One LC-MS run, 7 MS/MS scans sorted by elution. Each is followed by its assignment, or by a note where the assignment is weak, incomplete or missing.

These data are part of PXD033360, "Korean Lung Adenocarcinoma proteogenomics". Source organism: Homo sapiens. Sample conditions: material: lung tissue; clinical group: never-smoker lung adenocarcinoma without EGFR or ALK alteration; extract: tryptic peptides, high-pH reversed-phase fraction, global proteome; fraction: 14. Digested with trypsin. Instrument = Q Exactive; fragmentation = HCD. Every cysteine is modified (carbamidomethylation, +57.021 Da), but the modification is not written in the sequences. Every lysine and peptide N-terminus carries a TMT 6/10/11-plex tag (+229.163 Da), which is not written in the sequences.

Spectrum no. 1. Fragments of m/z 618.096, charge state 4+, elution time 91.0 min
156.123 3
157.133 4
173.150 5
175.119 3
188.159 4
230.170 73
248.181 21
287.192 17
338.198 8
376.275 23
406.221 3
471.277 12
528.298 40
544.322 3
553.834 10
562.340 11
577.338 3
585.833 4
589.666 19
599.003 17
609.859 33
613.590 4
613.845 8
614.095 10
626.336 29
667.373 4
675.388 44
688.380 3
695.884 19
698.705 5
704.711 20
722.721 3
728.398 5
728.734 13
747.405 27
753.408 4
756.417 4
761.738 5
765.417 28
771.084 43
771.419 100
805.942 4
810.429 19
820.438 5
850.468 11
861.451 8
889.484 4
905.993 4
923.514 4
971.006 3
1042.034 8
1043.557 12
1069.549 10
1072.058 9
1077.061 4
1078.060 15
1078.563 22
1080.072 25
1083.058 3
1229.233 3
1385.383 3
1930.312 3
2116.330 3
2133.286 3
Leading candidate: GPSGPQGIRGDKGEP(+15.99)GEK (90%)
Bond coverage: 13 of 17 | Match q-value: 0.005 | Species: Homo sapiens
Fragment annotation:
156.123 3 ?
157.133 4 ?
173.150 5 ?
175.119 3 ?
188.159 4 ?
230.170 73 tag ion
248.181 21 ?
287.192 17 b1
338.198 8 y4(2+)
376.275 23 y1
406.221 3 ?
471.277 12 b3
528.298 40 b4
544.322 3 ?
553.834 10 ?
562.340 11 y3
577.338 3 ?
585.833 4 ?
589.666 19 ?
599.003 17 b14(3+)
609.859 33 y7(2+)
613.590 4 parent-18(4+)
613.845 8 parent-17(4+)
614.095 10 parent-17(4+) M+1
626.336 29 b11(2+)
667.373 4 y8(2+)
675.388 44 y4
688.380 3 ?
695.884 19 y9(2+)
698.705 5 b17(3+)
704.711 20 ?
722.721 3 ?
728.398 5 y17(3+)
728.734 13 ?
747.405 27 ?
753.408 4 b6
756.417 4 ?
761.738 5 ?
765.417 28 y10-17(2+)
771.084 43 ?
771.419 100 ?
805.942 4 ?
810.429 19 b7
820.438 5 ?
850.468 11 y12-17(2+)
861.451 8 y6
889.484 4 b14-17(2+)
905.993 4 ?
923.514 4 b8
971.006 3 ?
1042.034 8 ?
1043.557 12 ?
1069.549 10 ?
1072.058 9 ?
1077.061 4 ?
1078.060 15 ?
1078.563 22 ?
1080.072 25 ?
1083.058 3 ?
1229.233 3 ?
1385.383 3 ?
1930.312 3 ?
2116.330 3 ?
2133.286 3 ?

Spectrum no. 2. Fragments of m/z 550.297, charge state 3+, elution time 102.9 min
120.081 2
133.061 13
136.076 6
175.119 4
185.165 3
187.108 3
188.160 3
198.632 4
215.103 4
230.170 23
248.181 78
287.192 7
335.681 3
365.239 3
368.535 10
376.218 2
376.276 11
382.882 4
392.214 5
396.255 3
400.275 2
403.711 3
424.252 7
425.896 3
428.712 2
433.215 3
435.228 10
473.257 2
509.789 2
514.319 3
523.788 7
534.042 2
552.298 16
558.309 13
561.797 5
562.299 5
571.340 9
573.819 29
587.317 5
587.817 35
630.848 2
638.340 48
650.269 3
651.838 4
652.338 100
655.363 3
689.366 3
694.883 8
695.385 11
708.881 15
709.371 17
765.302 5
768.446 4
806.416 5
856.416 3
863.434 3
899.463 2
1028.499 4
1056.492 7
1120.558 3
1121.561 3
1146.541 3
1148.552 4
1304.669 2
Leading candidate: not identified

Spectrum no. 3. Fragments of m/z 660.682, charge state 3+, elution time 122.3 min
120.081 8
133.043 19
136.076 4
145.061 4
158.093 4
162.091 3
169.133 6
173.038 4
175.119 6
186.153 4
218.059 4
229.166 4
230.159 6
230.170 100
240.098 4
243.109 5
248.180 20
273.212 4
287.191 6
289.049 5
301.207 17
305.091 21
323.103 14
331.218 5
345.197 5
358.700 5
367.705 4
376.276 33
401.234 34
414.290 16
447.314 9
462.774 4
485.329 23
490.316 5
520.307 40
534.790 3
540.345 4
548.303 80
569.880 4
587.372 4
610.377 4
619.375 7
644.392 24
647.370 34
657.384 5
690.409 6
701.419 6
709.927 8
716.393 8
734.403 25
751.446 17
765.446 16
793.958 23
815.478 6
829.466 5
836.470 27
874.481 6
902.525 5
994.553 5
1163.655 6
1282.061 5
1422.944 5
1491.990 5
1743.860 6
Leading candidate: GNFVSPVKNQGACGS (99%)
Bond coverage: 10 of 14 | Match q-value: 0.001 | Species: Homo sapiens
Fragment annotation:
120.081 8 imm F
133.043 19 imm C(cam)
136.076 4 ?
145.061 4 y2-18
158.093 4 ?
162.091 3 ?
169.133 6 ?
173.038 4 ?
175.119 6 ?
186.153 4 ?
218.059 4 internal-CG
229.166 4 ?
230.159 6 ?
230.170 100 tag ion
240.098 4 ?
243.109 5 internal-NQ
248.180 20 ?
273.212 4 ?
287.191 6 b1
289.049 5 ?
301.207 17 ?
305.091 21 y3-18
323.103 14 y3
331.218 5 ?
345.197 5 ?
358.700 5 ?
367.705 4 ?
376.276 33 ?
401.234 34 b2
414.290 16 ?
447.314 9 ?
462.774 4 ?
485.329 23 ?
490.316 5 ?
520.307 40 a3
534.790 3 ?
540.345 4 ?
548.303 80 b3
569.880 4 ?
587.372 4 ?
610.377 4 ?
619.375 7 a4
644.392 24 b8(2+)
647.370 34 b4
657.384 5 internal-KNQG
690.409 6 ?
701.419 6 b9(2+)
709.927 8 ?
716.393 8 b5-18
734.403 25 b5
751.446 17 ?
765.446 16 b10(2+)
793.958 23 b11(2+)
815.478 6 ?
829.466 5 b12(2+)
836.470 27 ?
874.481 6 ?
902.525 5 ?
994.553 5 ?
1163.655 6 ?
1282.061 5 ?
1422.944 5 ?
1491.990 5 ?
1743.860 6 ?

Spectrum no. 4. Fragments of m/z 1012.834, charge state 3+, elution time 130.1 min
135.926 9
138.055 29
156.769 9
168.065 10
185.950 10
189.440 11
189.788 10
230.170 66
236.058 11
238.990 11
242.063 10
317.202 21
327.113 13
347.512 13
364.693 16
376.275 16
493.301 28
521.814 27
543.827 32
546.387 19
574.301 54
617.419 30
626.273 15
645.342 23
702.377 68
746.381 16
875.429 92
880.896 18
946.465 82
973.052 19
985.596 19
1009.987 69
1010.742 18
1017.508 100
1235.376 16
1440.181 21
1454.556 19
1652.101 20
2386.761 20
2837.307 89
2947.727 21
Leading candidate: SQEATEAAPSCVGDMADTPRDAGLK selected as M+1 (99%)
Bond coverage: 13 of 24 | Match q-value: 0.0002 | Species: Homo sapiens
Fragment annotation:
135.926 9 ?
138.055 29 ?
156.769 9 ?
168.065 10 ?
185.950 10 ?
189.440 11 ?
189.788 10 ?
230.170 66 tag ion
236.058 11 ?
238.990 11 ?
242.063 10 ?
317.202 21 b1
327.113 13 ?
347.512 13 ?
364.693 16 ?
376.275 16 y1
493.301 28 y7(2+)
521.814 27 ?
543.827 32 y8(2+)
546.387 19 y3
574.301 54 b3
617.419 30 y4
626.273 15 ?
645.342 23 b4
702.377 68 y11(2+)
746.381 16 b5
875.429 92 b6
880.896 18 ?
946.465 82 b7
973.052 19 ?
985.596 19 y7
1009.987 69 y17(2+)
1010.742 18 ?
1017.508 100 b8
1235.376 16 ?
1440.181 21 ?
1454.556 19 ?
1652.101 20 ?
2386.761 20 ?
2837.307 89 ?
2947.727 21 ?

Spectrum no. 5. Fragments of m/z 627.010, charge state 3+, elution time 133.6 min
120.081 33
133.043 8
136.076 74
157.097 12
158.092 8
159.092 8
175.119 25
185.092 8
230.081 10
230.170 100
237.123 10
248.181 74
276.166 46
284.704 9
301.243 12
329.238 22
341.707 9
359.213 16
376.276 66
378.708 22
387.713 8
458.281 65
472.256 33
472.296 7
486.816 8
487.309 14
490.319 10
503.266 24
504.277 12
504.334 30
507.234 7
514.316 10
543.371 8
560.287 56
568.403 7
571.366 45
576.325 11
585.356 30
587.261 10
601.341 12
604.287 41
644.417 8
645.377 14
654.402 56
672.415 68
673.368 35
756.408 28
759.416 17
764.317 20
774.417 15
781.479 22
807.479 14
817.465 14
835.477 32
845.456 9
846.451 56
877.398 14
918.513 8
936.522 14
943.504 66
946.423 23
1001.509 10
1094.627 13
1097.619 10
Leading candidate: VEITYTPSD(-18.01)GTQK (80%)
Fragment annotation:
120.081 33 ?
133.043 8 ?
136.076 74 imm Y
157.097 12 internal-PS-28
158.092 8 ?
159.092 8 ?
175.119 25 ?
185.092 8 internal-PS
230.081 10 ?
230.170 100 tag ion
237.123 10 ?
248.181 74 ?
276.166 46 ?
284.704 9 ?
301.243 12 a1
329.238 22 b1
341.707 9 ?
359.213 16 ?
376.276 66 y1
378.708 22 ?
387.713 8 ?
458.281 65 b2
472.256 33 y7(2+)
472.296 7 ?
486.816 8 ?
487.309 14 y2-17
490.319 10 ?
503.266 24 ?
504.277 12 ?
504.334 30 y2
507.234 7 ?
514.316 10 ?
543.371 8 a3
560.287 56 ?
568.403 7 ?
571.366 45 b3
576.325 11 ?
585.356 30 ?
587.261 10 ?
601.341 12 ?
604.287 41 ?
644.417 8 a4
645.377 14 y4-17
654.402 56 b4-18
672.415 68 b4
673.368 35 ?
756.408 28 ?
759.416 17 y5
764.317 20 ?
774.417 15 ?
781.479 22 ?
807.479 14 a5
817.465 14 b5-18
835.477 32 b5
845.456 9 ?
846.451 56 y6
877.398 14 ?
918.513 8 b6-18
936.522 14 b6
943.504 66 y7
946.423 23 ?
1001.509 10 ?
1094.627 13 ?
1097.619 10 ?

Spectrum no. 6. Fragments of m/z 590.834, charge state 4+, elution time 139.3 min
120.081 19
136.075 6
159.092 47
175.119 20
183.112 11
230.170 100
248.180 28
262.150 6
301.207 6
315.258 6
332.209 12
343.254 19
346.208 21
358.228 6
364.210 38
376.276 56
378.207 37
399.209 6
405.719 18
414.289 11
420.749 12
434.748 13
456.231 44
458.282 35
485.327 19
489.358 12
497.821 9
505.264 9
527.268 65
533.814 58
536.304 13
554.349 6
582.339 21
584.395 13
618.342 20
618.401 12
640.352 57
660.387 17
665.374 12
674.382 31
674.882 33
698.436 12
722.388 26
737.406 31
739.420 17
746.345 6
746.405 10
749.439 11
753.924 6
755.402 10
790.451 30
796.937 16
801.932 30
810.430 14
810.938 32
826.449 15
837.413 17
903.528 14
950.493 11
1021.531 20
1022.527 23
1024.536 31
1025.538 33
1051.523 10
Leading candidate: ALAVNPRDPPSWSVLAGHSR selected as M+1 (90%)
Bond coverage: 16 of 19 | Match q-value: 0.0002 | Species: Homo sapiens
Fragment annotation:
120.081 19 ?
136.075 6 ?
159.092 47 imm W
175.119 20 y1
183.112 11 ?
230.170 100 tag ion
248.180 28 ?
262.150 6 y2
301.207 6 b1
315.258 6 ?
332.209 12 ?
343.254 19 ?
346.208 21 ?
358.228 6 ?
364.210 38 ?
376.276 56 ?
378.207 37 ?
399.209 6 y3
405.719 18 ?
414.289 11 b2
420.749 12 ?
434.748 13 ?
456.231 44 y4
458.282 35 ?
485.327 19 b3
489.358 12 ?
497.821 9 ?
505.264 9 ?
527.268 65 y5
533.814 58 b8(2+)
536.304 13 ?
554.349 6 ?
582.339 21 b9(2+)
584.395 13 b4
618.342 20 ?
618.401 12 ?
640.352 57 y6
660.387 17 ?
665.374 12 b11-18(2+)
674.382 31 b11(2+)
674.882 33 b11(2+) M+1
698.436 12 b5
722.388 26 y7-17
737.406 31 ?
739.420 17 y7
746.345 6 ?
746.405 10 ?
749.439 11 ?
753.924 6 ?
755.402 10 ?
790.451 30 ?
796.937 16 ?
801.932 30 b13-18(2+)
810.430 14 ?
810.938 32 b13(2+)
826.449 15 y8
837.413 17 ?
903.528 14 ?
950.493 11 ?
1021.531 20 y19-17(2+)
1022.527 23 ?
1024.536 31 ?
1025.538 33 ?
1051.523 10 ?

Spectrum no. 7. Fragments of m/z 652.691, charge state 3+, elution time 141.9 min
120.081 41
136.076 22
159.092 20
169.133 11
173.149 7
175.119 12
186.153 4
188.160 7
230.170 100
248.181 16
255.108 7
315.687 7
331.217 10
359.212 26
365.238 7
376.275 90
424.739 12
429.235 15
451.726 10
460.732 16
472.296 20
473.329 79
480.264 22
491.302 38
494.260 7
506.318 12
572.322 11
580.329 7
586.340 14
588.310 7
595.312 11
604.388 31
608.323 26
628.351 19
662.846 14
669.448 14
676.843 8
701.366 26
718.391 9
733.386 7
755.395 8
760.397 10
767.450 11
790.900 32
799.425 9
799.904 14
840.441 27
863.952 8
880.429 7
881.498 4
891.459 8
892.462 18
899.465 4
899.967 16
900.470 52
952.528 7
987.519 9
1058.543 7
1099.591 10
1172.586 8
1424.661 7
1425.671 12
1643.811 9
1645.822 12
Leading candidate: ELNDRFANYIDK (99%)
Bond coverage: 11 of 11 | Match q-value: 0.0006 | Species: Homo sapiens
Fragment annotation:
120.081 41 imm F
136.076 22 imm Y
159.092 20 ?
169.133 11 ?
173.149 7 ?
175.119 12 ?
186.153 4 ?
188.160 7 ?
230.170 100 tag ion
248.181 16 ?
255.108 7 ?
315.687 7 ?
331.217 10 a1
359.212 26 b1
365.238 7 ?
376.275 90 y1
424.739 12 ?
429.235 15 b5(2+)
451.726 10 ?
460.732 16 ?
472.296 20 b2
473.329 79 ?
480.264 22 ?
491.302 38 y2
494.260 7 b6-17(2+)
506.318 12 ?
572.322 11 ?
580.329 7 ?
586.340 14 b3
588.310 7 ?
595.312 11 b8(2+)
604.388 31 y3
608.323 26 ?
628.351 19 y8(2+)
662.846 14 ?
669.448 14 ?
676.843 8 b9(2+)
701.366 26 b4
718.391 9 ?
733.386 7 b10(2+)
755.395 8 ?
760.397 10 ?
767.450 11 y4
790.900 32 b11(2+)
799.425 9 y11(2+)
799.904 14 ?
840.441 27 b5-17
863.952 8 ?
880.429 7 ?
881.498 4 y5
891.459 8 ?
892.462 18 ?
899.465 4 ?
899.967 16 ?
900.470 52 ?
952.528 7 y6
987.519 9 ?
1058.543 7 b7-17
1099.591 10 y7
1172.586 8 b8-17
1424.661 7 ?
1425.671 12 ?
1643.811 9 ?
1645.822 12 ?